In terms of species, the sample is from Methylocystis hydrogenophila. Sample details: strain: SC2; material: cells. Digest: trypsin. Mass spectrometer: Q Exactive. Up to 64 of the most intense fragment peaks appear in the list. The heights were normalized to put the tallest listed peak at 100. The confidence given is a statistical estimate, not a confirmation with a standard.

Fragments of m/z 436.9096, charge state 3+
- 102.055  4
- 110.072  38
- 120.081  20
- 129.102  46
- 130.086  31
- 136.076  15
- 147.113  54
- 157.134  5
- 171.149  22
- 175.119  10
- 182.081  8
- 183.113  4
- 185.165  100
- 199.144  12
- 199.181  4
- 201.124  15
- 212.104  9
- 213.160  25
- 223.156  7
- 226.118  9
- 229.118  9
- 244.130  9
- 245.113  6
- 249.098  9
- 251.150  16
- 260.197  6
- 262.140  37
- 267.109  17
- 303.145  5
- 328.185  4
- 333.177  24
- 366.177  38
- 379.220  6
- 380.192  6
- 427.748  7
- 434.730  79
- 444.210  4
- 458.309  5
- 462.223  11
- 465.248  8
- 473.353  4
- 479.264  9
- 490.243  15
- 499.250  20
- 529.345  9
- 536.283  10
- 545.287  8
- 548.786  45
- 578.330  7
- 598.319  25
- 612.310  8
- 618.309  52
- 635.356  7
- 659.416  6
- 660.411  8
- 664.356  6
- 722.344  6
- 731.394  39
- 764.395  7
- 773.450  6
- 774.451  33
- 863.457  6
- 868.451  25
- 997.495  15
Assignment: IVVEHLGVEADK, very high, 99%
Elemental formula: C58H97N15O19
Calculated mass: 1307.7085 Da
Intensity explained: 79%
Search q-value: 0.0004
Source protein: Acyl carrier protein (acpP, A0A3G8M9P0)
Order not fixed by the main ion series: G7-V8
Annotated peaks: {"imm. E": 102.06, "imm. H": 110.07, "y1-18": 129.10, "y1-17": 130.09, "y1": 147.11, "internal-VV-28": 171.15, "a2": 185.17, "internal-VV": 199.14, "internal-VE-28": 201.12, "b2": 213.16, "internal-HL-28": 223.16, "internal-VE": 229.12, "y2-18": 244.13, "y2-17": 245.11, "internal-EH-18": 249.10, "internal-HL": 251.15, "y2": 262.14, "internal-EH": 267.11, "internal-VVE": 328.19, "y3": 333.18, "internal-VEH": 366.18, "internal-EHL": 380.19, "y8^2": 434.73, "y4-18": 444.21, "y4": 462.22, "internal-VVEH": 465.25, "internal-VEHL": 479.26, "y9-18^2": 490.24, "y9^2": 499.25, "y10^2": 548.79, "b5": 578.33, "y11^2": 598.32, "y6": 618.31, "y7": 731.39, "y8": 868.45, "y9": 997.50}